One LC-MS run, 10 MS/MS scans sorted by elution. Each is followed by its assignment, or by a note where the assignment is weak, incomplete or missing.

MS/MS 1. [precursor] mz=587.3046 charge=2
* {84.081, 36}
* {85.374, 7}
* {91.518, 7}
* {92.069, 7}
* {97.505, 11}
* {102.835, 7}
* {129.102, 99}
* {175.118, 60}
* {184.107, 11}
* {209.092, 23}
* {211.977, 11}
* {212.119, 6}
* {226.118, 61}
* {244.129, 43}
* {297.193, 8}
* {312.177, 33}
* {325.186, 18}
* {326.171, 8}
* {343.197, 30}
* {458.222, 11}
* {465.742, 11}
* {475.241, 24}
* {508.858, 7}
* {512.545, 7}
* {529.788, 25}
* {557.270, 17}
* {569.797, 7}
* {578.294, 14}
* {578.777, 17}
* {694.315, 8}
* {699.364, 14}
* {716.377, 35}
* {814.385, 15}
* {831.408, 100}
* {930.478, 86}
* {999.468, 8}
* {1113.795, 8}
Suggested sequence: DKVDQLYHR (almost certain)
Mass error: +0.7 ppm
Fragment annotation:
ion	m/z
imm K-NH3	84.081
y1	175.118
b2-H2O	226.118
b2	244.129
y2	312.177
b3-H2O	325.186
b3-NH3	326.171
b3	343.197
b4	458.222
y7++	465.742
y3	475.241
y8++	529.788
prec-H2O++	578.294
b6	699.364
y5	716.377
y6-NH3	814.385
y6	831.408
y7	930.478

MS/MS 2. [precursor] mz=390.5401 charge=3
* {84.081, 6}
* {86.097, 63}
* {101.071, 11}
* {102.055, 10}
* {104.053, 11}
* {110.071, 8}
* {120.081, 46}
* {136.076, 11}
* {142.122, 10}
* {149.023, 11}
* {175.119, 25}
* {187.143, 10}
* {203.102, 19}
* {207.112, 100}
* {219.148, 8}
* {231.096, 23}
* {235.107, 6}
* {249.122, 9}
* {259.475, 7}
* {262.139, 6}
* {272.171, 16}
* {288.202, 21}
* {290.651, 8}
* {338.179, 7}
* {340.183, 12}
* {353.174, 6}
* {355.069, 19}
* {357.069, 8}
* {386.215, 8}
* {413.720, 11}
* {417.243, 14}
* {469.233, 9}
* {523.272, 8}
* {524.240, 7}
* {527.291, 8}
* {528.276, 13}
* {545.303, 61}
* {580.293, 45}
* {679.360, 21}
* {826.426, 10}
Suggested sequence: LTEFVGHNPR (almost certain)
Mass error: -0.4 ppm
Fragment annotation:
ion	m/z
imm L/I	86.097
imm E	102.055
imm H	110.071
imm F	120.081
y1	175.119
a2	187.143
int(TE-CO)	203.102
int(TE)	231.096
y4++	262.139
y2	272.171
y5++	290.651
y6++	340.183
y3	386.215
y7++	413.720
y8-H2O++	469.233
y4	523.272
y5	580.293
y6	679.360
y7	826.426

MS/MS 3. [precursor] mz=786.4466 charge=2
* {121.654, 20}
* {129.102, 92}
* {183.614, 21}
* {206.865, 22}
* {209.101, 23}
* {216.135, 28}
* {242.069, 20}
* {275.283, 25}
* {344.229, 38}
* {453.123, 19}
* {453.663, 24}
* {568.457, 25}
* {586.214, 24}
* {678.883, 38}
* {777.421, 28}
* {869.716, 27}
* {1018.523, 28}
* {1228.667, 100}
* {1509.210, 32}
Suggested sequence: KSKPLSLNTNSNLR (about even)
Fragment annotation:
ion	m/z
b2	216.135
b3	344.229
y12++	678.883
y9	1018.523
y11	1228.667

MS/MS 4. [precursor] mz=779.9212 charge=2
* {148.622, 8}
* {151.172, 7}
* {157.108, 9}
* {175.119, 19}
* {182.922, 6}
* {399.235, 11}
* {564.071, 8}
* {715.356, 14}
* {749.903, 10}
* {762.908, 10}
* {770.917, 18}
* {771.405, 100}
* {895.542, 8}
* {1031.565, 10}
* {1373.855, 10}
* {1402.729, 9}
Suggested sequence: RLEESKNYPGPIR (highly likely)
Mass error: +1.0 ppm
Fragment annotation:
ion	m/z
y1-H2O	157.108
y1	175.119
b3	399.235
prec-H2O++	770.917
prec-NH3++	771.405
y9	1031.565
y12	1402.729

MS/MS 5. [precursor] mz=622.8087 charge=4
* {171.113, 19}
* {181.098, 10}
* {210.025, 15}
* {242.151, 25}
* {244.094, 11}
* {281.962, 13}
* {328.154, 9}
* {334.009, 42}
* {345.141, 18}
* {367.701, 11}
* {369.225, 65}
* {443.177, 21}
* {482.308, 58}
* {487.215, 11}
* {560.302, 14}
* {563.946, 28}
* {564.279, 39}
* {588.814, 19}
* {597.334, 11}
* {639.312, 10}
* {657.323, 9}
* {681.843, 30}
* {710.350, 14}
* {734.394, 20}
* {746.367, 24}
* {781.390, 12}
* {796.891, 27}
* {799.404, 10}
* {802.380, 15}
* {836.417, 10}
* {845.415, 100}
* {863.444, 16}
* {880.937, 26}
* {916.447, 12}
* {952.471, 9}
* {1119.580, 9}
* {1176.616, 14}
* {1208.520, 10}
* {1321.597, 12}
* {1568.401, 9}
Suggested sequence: LQTGADAAAPTEDAGGAKEHDIPPR (almost certain)
Mass error: +2.7 ppm
From protein: Uncharacterized protein (C3747_19g297, A0A2V2XA37)
Location: 123-147
Protein's organism: Trypanosoma cruzi
Fragment annotation:
ion	m/z
b2	242.151
int(GAD)	244.094
int(PTE)	328.154
int(TGAD)	345.141
y6++	367.701
y3	369.225
int(PTED)	443.177
y4	482.308
y10++	560.302
y16+++	563.946
y16+++ M+1	564.279
y11++	588.814
y5	597.334
b7-H2O	639.312
b7	657.323
y13++	681.843
b8-H2O	710.350
y6	734.394
y14++	746.367
b9-H2O	781.390
y15++	796.891
b9	799.404
y16-H2O++	836.417
y16++	845.415
y7	863.444
y17++	880.937
y18++	916.447
y10	1119.580
y11	1176.616

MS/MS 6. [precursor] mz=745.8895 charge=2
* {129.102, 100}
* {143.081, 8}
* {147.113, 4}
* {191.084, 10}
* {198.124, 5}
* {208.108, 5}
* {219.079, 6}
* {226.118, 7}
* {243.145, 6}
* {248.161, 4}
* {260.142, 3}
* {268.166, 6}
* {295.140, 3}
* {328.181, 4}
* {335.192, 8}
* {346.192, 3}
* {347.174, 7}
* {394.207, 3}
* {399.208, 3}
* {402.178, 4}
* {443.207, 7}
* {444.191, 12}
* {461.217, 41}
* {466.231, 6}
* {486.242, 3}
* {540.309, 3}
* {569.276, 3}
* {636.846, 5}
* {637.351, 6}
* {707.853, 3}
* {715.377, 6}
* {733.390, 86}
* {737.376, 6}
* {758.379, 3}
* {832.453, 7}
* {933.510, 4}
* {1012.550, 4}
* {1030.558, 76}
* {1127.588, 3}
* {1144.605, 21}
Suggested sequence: SMKNPTVPGLMSTK (almost certain)
Mass error: +0.8 ppm
Fragment annotation:
ion	m/z
y1-H2O	129.102
y1	147.113
a2	191.084
b2	219.079
int(KN)	243.145
y2	248.161
int(MK)	260.142
int(PGL)	268.166
y3	335.192
b3	347.174
int(PGLM)	399.208
b4-H2O	443.207
b4-NH3	444.191
b4	461.217
y4	466.231
y12++	636.846
y12++ M+1	637.351
y7-H2O	715.377
y7	733.390
prec-NH3++	737.376
b7	758.379
y8	832.453
y9	933.510
y10-H2O	1012.550
y10	1030.558
y11-NH3	1127.588
y11	1144.605

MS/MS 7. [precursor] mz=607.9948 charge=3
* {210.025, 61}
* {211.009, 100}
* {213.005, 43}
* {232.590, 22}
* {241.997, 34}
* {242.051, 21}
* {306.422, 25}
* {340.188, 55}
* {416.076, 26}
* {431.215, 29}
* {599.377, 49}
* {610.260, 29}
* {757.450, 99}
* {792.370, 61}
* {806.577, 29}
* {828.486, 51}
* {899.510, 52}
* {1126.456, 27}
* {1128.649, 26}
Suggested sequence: EQHQSLSLAASAPELIK (highly likely)
Mass error: -0.4 ppm
Fragment annotation:
ion	m/z
int(PEL)	340.188
y5	599.377
b5	610.260
y7	757.450
b7-H2O	792.370
y8	828.486
y9	899.510

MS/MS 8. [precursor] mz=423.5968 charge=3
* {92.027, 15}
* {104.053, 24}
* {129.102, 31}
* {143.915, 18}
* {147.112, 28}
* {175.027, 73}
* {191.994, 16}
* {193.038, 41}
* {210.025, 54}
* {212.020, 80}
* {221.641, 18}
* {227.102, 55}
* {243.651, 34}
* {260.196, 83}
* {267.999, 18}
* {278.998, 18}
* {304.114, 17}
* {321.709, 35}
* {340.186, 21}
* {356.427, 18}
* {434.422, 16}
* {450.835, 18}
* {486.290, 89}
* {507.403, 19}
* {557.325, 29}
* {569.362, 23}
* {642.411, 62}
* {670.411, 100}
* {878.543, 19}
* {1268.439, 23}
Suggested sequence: MIRVGLLPELK (almost certain)
Mass error: -0.0 ppm
Fragment annotation:
ion	m/z
imm M	104.053
y1-H2O	129.102
y1	147.112
y4++	243.651
y2	260.196
int(LPE)	340.186
y4	486.290
b5	557.325
y10++	569.362
a6	642.411
b6	670.411

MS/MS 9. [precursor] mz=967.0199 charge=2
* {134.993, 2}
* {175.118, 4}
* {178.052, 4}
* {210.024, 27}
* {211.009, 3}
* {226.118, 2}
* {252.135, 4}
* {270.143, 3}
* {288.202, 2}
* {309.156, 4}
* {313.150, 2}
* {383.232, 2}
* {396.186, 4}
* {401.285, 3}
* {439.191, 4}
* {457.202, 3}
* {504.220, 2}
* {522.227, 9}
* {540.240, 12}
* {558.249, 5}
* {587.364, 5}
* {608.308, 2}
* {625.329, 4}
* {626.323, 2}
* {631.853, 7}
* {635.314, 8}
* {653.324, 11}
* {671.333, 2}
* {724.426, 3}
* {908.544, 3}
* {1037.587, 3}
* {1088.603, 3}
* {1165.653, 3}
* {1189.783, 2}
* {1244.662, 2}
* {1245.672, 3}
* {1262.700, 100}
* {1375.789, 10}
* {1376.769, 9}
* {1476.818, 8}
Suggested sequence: SGSGPATIPQEALHWLLR (almost certain)
Mass error: +1.8 ppm
Fragment annotation:
ion	m/z
y1	175.118
int(PQ)	226.118
int(PAT-H2O)	252.135
int(PAT)	270.143
y2	288.202
int(SGPA)	313.150
y3	401.285
b6-H2O	439.191
b6	457.202
b7-H2O	540.240
b7	558.249
y4	587.364
y10++	631.853
b8-H2O	653.324
b8	671.333
y5	724.426
y7	908.544
y8	1037.587
y9	1165.653
y10-NH3	1245.672
y10	1262.700
y11	1375.789
y12	1476.818

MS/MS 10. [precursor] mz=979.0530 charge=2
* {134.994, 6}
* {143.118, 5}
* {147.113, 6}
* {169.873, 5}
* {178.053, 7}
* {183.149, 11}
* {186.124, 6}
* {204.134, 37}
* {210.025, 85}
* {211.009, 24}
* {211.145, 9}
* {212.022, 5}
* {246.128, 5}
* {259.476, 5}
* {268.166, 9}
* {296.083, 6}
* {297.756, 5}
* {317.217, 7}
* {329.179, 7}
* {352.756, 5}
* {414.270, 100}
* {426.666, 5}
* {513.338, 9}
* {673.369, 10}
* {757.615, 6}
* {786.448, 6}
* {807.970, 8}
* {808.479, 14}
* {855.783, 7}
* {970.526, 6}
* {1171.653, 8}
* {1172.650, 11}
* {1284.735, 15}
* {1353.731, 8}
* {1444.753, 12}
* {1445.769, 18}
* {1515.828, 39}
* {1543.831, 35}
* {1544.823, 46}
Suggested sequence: GLGDAFDRLLLLC[Carbamidomethyl]VPLGK (highly likely)
Mass error: +2.4 ppm
From protein: Uncharacterized protein (ECC02_009156, A0A7J6XUY3)
Location: 106-123
Protein's organism: Trypanosoma cruzi
Fragment annotation:
ion	m/z
a2	143.118
y1	147.113
int(PL-CO)	183.149
y2-H2O	186.124
y2	204.134
int(PL)	211.145
int(PLG)	268.166
y3	317.217
y4	414.270
y5	513.338
y6	673.369
y7	786.448
y14++	807.970
y14++ M+1	808.479
prec-NH3++	970.526
b11	1171.653
b11 M+1	1172.650
b12	1284.735
b13	1444.753
b13 M+1	1445.769
a14	1515.828
b14	1543.831
b14 M+1	1544.823

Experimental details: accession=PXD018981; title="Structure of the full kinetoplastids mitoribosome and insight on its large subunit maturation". Species in the dataset: Leishmania tarentolae and Trypanosoma cruzi cruzi. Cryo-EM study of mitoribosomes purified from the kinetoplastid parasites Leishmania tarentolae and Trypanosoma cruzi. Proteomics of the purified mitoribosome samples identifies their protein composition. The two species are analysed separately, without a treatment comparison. Digest: trypsin. Instrument = Q Exactive.